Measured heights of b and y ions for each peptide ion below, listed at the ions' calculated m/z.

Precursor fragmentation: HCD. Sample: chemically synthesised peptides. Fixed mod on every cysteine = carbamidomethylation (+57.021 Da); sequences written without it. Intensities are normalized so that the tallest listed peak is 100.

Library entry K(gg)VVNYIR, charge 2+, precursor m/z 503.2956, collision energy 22
175.1190 15 y1
288.2030 8 y2
342.2136 41 b2
441.2820 22 b3
451.2664 11 y3
555.3250 4 b4
565.3093 34 y4
664.3777 100 y5
718.3882 6 b5
763.4461 10 y6
831.4723 8 b6

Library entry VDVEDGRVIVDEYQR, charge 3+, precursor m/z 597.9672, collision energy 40
175.1190 46 y1
215.1026 56 b2
303.1775 7 y2
314.1711 2 b3
466.2408 34 y3
589.3198 3 y9^2
595.2834 71 y4
617.8306 100 y10^2
675.3441 37 y11^2
710.3104 29 y5
739.8654 28 y12^2
771.3632 10 b7
789.3995 51 y13^2
809.3788 32 y6
846.9130 46 y14^2
870.4316 3 b8
922.4629 27 y7
983.5156 16 b9
1021.5313 21 y8

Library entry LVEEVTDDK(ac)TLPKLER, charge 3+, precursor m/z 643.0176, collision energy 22
213.1598 21 b2
342.2024 4 b3
471.2449 5 b4
513.8190 1 y8^2
570.3134 3 b5
571.3324 3 y9^2
628.8459 9 y10^2
642.3933 6 y5
679.3698 34 y11^2
728.9039 18 y12^2
793.4252 23 y13^2
857.9465 100 y14^2
907.4807 6 y15^2

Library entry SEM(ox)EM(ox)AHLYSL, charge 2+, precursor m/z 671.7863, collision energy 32
110.0706 6 immonium H
132.1019 34 y1
217.0819 65 b2
219.1339 100 y2
364.1173 13 b3
382.1973 10 y3
424.6493 28 b7^2
481.1913 12 b8^2
493.1599 9 b4
562.7230 3 b9^2
563.7490 6 y9^2
632.3402 15 y5
640.1953 4 b5
703.3774 14 y6
711.2324 5 b6
848.2913 23 b7
850.4128 16 y7
961.3754 30 b8
979.4553 26 y8
1124.4387 18 b9
1126.4907 20 y9
1211.4707 4 b10

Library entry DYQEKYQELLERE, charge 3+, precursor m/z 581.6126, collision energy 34
148.0604 35 y1
273.6477 6 y4^2
279.0975 27 b2
304.1616 28 y2
330.1898 4 y5^2
407.1561 10 b3
414.1821 1 b6^2
433.2041 54 y3
478.2114 2 b7^2
536.1987 6 b4
542.7327 2 b8^2
546.2882 100 y4
604.3195 24 y9^2
659.3723 56 y5
664.2937 2 b5
668.8408 18 y10^2
732.8701 12 y11^2
788.4149 41 y6
814.4017 1 y12^2
827.3570 7 b6
916.4734 20 y7
955.4156 4 b7
1079.5367 24 y8
1084.4581 4 b8
1207.6317 3 y9

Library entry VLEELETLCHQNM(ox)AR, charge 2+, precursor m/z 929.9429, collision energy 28
175.1190 70 y1
213.1598 47 b2
246.1561 6 y2
342.2024 26 b3
393.1915 5 y3
471.2449 98 b4
507.2344 26 y4
573.7608 20 y9^2
584.3290 21 b5
635.2930 35 y5
638.2820 18 y10^2
694.8241 42 y11^2
713.3716 53 b6
772.3519 47 y6
814.4193 32 b7
823.8667 76 y13^2
880.4088 40 y14^2
932.3825 100 y7
1045.4666 43 y8
1146.5143 84 y9
1224.5929 13 b10
1275.5569 62 y10
1352.6515 9 b11
1388.6410 21 y11

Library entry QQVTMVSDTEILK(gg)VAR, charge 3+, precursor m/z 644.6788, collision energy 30
175.1190 23 y1
246.1561 23 y2
257.1244 14 b2
294.1848 4 y4^2
345.2245 34 y3
350.7269 12 y5^2
407.2689 10 y6^2
522.3140 5 y8^2
587.3624 64 y4
588.2810 8 b5
623.3435 21 y10^2
672.8777 17 y11^2
687.3494 14 b6
700.4464 100 y5
738.3979 10 y12^2
788.9218 10 y13^2
813.5305 54 y6
942.5731 26 y7
1043.6207 12 y8
1119.4987 6 b10
1158.6477 11 y9
1245.6797 23 y10
1344.7482 6 y11

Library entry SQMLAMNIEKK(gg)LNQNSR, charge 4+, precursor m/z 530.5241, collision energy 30
175.1190 9 y1
216.0979 78 b2
262.1510 9 y2
347.1384 11 b3
376.1939 15 y3
460.2224 4 b4
486.5988 3 y11^3
487.2623 5 y7^2
504.2525 22 y4
551.3098 23 y8^2
553.9580 10 y13^3
591.6527 8 y14^3
615.8311 44 y9^2
618.2954 32 y5
619.9818 2 b15^3
635.3329 12 y15^3
662.3000 4 b6
672.3731 46 y10^2
729.3946 76 y11^2
731.3795 18 y6
794.9149 50 y12^2
830.4334 100 y13^2
886.9754 25 y14^2
973.5174 12 y7
1101.6123 6 y8
1230.6549 4 y9

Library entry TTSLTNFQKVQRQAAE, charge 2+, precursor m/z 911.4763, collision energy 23
203.1026 3 b2
290.1347 5 y3
403.2187 4 b4
418.1932 5 y4
504.2664 5 b5
574.2944 19 y5
618.3093 5 b6
659.8467 9 y11^2
702.3529 27 y6
702.8834 8 b12^2
710.3706 18 y12^2
765.3777 8 b7
766.9126 35 y13^2
801.4213 28 y7
802.4312 77 b14^2
810.4286 36 y14^2
837.9497 100 b15^2
860.9525 7 y15^2
893.4363 15 b8
929.5163 20 y8
1021.5313 7 b9
1057.5748 15 y9
1120.5997 16 b10
1204.6433 11 y10
1248.6583 9 b11
1318.6863 10 y11
1404.7594 3 b12

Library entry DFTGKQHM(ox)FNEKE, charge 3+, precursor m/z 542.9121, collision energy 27
148.0604 15 y1
263.1026 23 b2
276.1554 7 y2
364.1503 7 b3
407.1760 2 y6^2
407.6957 7 b7^2
475.7055 3 y7^2
481.2134 7 b8^2
519.2409 3 y4
603.7822 5 y9^2
611.7691 3 b10^2
632.2930 38 y10^2
666.3093 8 y5
676.2904 8 b11^2
677.3253 3 b6
682.8168 100 y11^2
740.3379 8 b12^2
813.3447 5 y6
814.3842 3 b7
950.4036 2 y7

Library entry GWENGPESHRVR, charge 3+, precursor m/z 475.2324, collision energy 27
175.1190 2 y1
244.1080 24 b2
327.6934 2 y5^2
373.1506 2 b3
440.7410 5 y7^2
469.2518 19 y8^2
526.2732 45 y9^2
590.7945 100 y10^2

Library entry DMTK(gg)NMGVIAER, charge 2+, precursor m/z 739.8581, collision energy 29
175.1190 14 y1
247.0747 15 b2
304.1616 10 y2
348.1224 6 b3
375.1987 36 y3
488.2827 35 y4
566.3006 16 y9^2
587.3511 9 y5
590.2603 7 b4
616.8244 36 y10^2
644.3726 66 y6
682.3447 5 y11^2
704.3032 4 b5
775.4131 46 y7
835.3437 5 b6
889.4560 100 y8
991.4335 4 b8
1104.5176 2 b9
1131.5939 21 y9
1175.5547 2 b10
1232.6416 11 y10